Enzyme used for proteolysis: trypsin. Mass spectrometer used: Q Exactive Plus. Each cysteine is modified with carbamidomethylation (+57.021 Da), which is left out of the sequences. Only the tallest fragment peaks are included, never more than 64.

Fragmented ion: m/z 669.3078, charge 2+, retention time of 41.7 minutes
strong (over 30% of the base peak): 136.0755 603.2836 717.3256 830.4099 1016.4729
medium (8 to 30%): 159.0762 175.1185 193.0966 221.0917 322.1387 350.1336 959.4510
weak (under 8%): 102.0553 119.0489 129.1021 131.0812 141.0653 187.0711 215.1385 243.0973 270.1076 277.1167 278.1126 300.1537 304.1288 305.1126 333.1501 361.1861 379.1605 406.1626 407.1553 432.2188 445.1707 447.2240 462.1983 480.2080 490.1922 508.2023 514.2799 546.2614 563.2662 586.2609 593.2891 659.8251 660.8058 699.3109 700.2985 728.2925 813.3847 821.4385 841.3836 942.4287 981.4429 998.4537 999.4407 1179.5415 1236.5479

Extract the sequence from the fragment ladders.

The uncharged mass of the precursor at m/z 669.3078 (2+) is 1336.601 Da.

y ladder, starting at 19.018 for water plus a proton, read from the C-terminus:
y1 175.1185: +156.1007 = R
y? 361.1861: +186.0676 = perhaps W, or A + D, or E + G (order unknown)
y? 432.2188: +71.0327 = A
y? 546.2614: +114.0426 = N
y? 603.2836: +57.0222 = G
y? 717.3256: +114.0420 = N
y? 830.4099: +113.0843 = L/I
y? 959.4510: +129.0411 = E
y? 1016.4729: +57.0219 = G
y? 1179.5415: +163.0686 = Y
y? 1236.5479: +57.0064 = G
Delta (MH+ - last y): 101.06 = T

b-ion series, N-terminus onward, starting at 1.007 (a proton):
b2 159.0762: +158.0689 = perhaps A + S, or G + T (order unknown)
b3 322.1387: +163.0625 = Y
b4 379.1605: +57.0218 = G
b5 508.2023: +129.0418 = E

Result: TGYGELNGNA{186.0676}R, incomplete where a mass is shown. L stands for leucine or isoleucine, which have the same mass.

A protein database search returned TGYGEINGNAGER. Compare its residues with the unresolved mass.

GE accounts for the 186.0676 gap (calc. 186.064).
The whole peptide comes to 1336.601 Da, against 1336.601 measured.

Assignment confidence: high, 99%
What each peak is: 175.12: y1 +R | 361.19: y3 +GE | 432.22: y4 +A | 546.26: y5 +N | 603.28: y6 +G | 717.33: y7 +N | 830.41: y8 +I | 959.45: y9 +E | 1016.47: y10 +G | 1179.54: y11 +Y | 1236.55: y12 +G | 159.08: b2 +TG | 322.14: b3 +Y | 379.16: b4 +G | 508.20: b5 +E | 586.26: y6-NH3 | 699.31: y7-H2O | 700.30: y7-NH3 | 813.38: y8-NH3 | 942.43: y9-NH3 | 998.45: y10-H2O | 999.44: y10-NH3 | 141.07: b2-H2O | 304.13: b3-H2O | 490.19: b5-H2O | 131.08: a2 | 480.21: a5 | 187.07: internal GE | 193.10: internal GY-CO | 221.09: internal GY | 278.11: internal GYG | 300.15: internal GEI | 350.13: internal YGE | 407.16: internal GYGE | 102.06: imm E | 136.08: imm Y